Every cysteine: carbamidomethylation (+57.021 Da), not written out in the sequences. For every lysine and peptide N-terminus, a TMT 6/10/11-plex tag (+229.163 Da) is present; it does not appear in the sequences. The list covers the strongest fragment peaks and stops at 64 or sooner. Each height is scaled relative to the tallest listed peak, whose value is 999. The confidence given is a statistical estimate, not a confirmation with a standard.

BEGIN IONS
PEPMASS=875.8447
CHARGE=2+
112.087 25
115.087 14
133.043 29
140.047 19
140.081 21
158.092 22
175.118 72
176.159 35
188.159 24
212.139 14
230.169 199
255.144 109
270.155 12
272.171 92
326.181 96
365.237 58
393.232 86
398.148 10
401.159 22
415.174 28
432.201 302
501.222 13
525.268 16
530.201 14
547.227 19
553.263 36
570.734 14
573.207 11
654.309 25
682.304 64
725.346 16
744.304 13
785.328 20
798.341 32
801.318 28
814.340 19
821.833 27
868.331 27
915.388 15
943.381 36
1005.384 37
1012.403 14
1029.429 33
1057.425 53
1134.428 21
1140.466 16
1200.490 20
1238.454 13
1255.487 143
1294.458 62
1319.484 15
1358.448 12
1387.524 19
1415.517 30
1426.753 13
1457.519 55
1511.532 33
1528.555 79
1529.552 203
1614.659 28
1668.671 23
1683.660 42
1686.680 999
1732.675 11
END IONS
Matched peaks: 175.118: y1 +R | 272.171: y2 +P | 432.201: y3 +C | 547.227: y4 +D | 1358.448: y10 | 393.232: b1 +Y | 553.263: b2 +C | 682.304: b3 +E | 943.381: b5 +CT | 1057.425: b6 +N | 1319.484: b8 +M(ox)D | 158.092: y1-NH3 | 255.144: y2-NH3 | 415.174: y3-NH3 | 530.201: y4-NH3 | 744.304: y6-CH4SO | 1005.384: y8-CH4SO | 1134.428: y9-CH4SO | 1294.458: y10-CH4SO | 1140.466: b7-CH4SO | 1255.487: b8-CH4SO | 1415.517: b9-CH4SO | 365.237: a1 | 525.268: a2 | 654.309: a3 | 915.388: a5 | 1029.429: a6 | 112.087: imm R-NH3 | 133.043: imm C(cam) | 230.169: cleaved tag
Rank 1: YCECTNM(ox)DCPR
Chance of being right: 0.99
Could also be: nothing close
Modifications: oxidation on M7
Calculated mass: 1749.6782 Da
Matched intensity: 45%
Backbone bonds with an ion: 9 of 10
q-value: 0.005
Protein: Integrin beta (NEMVEDRAFT_v1g80868, A7RGD5)
Residues: 527-537
Protein's organism: Nematostella vectensis
Measured neutral mass: 1749.675 Da

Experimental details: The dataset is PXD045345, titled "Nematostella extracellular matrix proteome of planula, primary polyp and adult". The specimen is from Nematostella vectensis. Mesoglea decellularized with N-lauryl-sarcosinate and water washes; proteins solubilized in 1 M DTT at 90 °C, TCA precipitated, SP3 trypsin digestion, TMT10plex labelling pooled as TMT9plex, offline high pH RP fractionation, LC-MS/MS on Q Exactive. Protein cleavage by trypsin. Data acquired on Q Exactive.